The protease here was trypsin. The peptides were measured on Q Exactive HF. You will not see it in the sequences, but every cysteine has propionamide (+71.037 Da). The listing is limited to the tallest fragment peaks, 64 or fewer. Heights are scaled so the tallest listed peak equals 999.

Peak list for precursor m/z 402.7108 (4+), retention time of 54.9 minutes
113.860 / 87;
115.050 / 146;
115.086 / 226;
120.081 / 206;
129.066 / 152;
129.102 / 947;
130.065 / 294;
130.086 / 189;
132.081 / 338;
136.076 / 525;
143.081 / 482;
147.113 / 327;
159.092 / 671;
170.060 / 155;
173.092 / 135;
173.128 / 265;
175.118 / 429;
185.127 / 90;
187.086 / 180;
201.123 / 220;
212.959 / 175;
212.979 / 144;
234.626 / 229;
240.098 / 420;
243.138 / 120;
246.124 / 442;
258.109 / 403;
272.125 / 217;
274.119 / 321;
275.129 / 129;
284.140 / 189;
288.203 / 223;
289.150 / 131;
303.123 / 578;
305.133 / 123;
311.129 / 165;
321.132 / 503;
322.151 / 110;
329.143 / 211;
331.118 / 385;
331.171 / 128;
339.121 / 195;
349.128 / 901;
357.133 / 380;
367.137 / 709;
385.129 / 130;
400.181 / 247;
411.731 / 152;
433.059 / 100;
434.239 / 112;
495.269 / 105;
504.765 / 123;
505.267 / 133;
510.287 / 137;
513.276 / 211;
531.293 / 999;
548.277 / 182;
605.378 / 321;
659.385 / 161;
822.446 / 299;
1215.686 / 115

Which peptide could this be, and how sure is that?
* AAEQISWYKPWTK | 99%

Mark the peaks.
531.29 → y(4)
129.10 → y(1)-H2O
159.09 → Imm-W
136.08 → Imm-Y
143.08 → b(2)
147.11 → y(1)
822.45 → y(6)
400.18 → b(4)
115.09 → a(2)
272.13 → b(3)
513.28 → b(5)
329.14 → internal-AEQ
130.09 → y(1)-NH3
548.28 → y(8)(2+)
659.39 → y(5)
411.73 → y(6)(2+)
505.27 → y(7)(2+) isotope
504.77 → y(7)(2+)
434.24 → y(3)

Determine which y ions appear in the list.
y1, y3, y4, y5, y6, y7 and y8.

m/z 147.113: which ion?
What appears at m/z 147.113 is y(1), namely the last residue (K), charge 1+.

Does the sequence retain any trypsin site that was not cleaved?
There are none.

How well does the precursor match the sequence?
Calculation gives m/z 402.7109, hence an error of -0.2 ppm.